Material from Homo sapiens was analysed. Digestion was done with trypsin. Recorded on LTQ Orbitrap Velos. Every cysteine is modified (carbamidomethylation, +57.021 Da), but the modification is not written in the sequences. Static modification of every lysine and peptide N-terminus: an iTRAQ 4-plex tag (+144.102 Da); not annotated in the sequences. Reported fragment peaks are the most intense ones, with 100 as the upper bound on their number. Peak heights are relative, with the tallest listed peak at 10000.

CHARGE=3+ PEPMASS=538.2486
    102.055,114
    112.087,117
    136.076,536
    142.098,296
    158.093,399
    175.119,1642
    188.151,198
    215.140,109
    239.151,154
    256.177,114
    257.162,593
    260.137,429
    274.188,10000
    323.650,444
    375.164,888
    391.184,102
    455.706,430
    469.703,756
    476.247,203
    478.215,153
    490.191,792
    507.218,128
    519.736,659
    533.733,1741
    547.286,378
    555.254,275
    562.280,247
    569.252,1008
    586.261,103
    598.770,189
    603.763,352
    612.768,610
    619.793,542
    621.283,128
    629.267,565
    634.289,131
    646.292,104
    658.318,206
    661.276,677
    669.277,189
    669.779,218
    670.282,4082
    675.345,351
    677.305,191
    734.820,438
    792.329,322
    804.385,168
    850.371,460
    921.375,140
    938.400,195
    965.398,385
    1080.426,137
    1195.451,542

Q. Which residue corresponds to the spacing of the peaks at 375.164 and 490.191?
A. A residue mass of 115.027, that of aspartate (D), matches the observed gap of 115.027.

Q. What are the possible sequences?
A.
* DDDRYEQASDVR	99%

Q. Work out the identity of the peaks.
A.
175.119  y1
274.188  y2
476.247  y4
547.286  y5
675.345  y6
804.385  y7
562.280  y9++
619.793  y10++
677.305  y11++
260.137  b1
375.164  b2
490.191  b3
646.292  b4
323.650  b4++
938.400  b6
469.703  b6++
533.733  b7++
569.252  b8++
612.768  b9++
670.282  b10++
158.093  y1-NH3
256.177  y2-H2O
257.162  y2-NH3
658.318  y6-NH3
629.267  b4-NH3
792.329  b5-NH3
921.375  b6-NH3
603.763  b9-H2O++
661.276  b10-H2O++
102.055  immonium E
112.087  immonium R-NH3
136.076  immonium Y

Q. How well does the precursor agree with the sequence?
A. The mass error is -0.4 ppm, as the calculated m/z is 538.2488.

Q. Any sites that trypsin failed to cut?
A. Missed cleavage count: 1; located after R4.

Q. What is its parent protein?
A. Transcription initiation factor TFIID subunit 4 (TAF4, O00268), residues 930 to 941.

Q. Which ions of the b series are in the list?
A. b1, b2, b3, b4, b6, b7, b8, b9 and b10.